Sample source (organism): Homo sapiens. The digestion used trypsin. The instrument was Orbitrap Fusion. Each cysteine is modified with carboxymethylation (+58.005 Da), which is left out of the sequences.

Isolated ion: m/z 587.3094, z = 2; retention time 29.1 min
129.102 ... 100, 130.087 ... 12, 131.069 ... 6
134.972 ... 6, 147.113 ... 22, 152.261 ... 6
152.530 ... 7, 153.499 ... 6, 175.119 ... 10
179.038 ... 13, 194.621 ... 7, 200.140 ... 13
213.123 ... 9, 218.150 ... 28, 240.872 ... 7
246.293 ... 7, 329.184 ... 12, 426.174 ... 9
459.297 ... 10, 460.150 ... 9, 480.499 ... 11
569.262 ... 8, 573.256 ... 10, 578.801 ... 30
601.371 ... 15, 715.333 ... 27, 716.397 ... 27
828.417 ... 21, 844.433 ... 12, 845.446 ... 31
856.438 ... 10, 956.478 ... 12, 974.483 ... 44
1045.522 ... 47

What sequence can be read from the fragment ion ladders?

With a charge of 2+, the precursor at m/z 587.3094 amounts to 1172.604 Da as a neutral molecule.

Stepping through the y ions from the C-terminus, beginning from water plus a proton (19.018):
y1 147.113: +128.095 = K
y2 218.150: +71.037 = A
y4 459.297: +241.147 = a gap that could be L/I + Q
y6 601.371: +142.074 = a mass that would fit A + A
y7 716.397: +115.026 = D
y8 845.446: +129.049 = E
y9 974.483: +129.037 = E
y10 1045.522: +71.039 = A
The gap from the last y ion to the whole peptide (MH+) is 128.09, which corresponds to K

From the N-terminus, the b series, with one proton (1.007) as its origin:
b2 200.140: +199.133 = a gap that could be A + K
b3 329.184: +129.044 = E
b5 573.256: +244.072 = a gap that could be D + E, or M(+15.99) + P
b7 715.333: +142.077 = a mass that would fit A + A
b8 828.417: +113.084 = L/I
b9 956.478: +128.061 = Q
From the end of the b ladder to the whole peptide (MH+, less water): 199.12 = a gap that could be A + K

So far the sequence reads KAEED{142.077}LQAK, with masses in place of the unread parts. Leu and Ile weigh the same, so both are written L.

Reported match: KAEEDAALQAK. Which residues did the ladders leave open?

Gap 142.077 -> AA (142.074)
Its calculated mass is 1172.604 Da, and the precursor gives 1172.604.

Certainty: 0.99
Fragment assignments: y(1) 147.113; y(2) 218.150; y(4) 459.297; y(6) 601.371; y(7) 716.397; y(8) 845.446; y(9) 974.483; y(10) 1045.522; b(2) 200.140; b(3) 329.184; b(5) 573.256; b(7) 715.333; b(8) 828.417; b(9) 956.478; y(1)-H2O 129.102; y(1)-NH3 130.087; parent-NH3²⁺ 578.801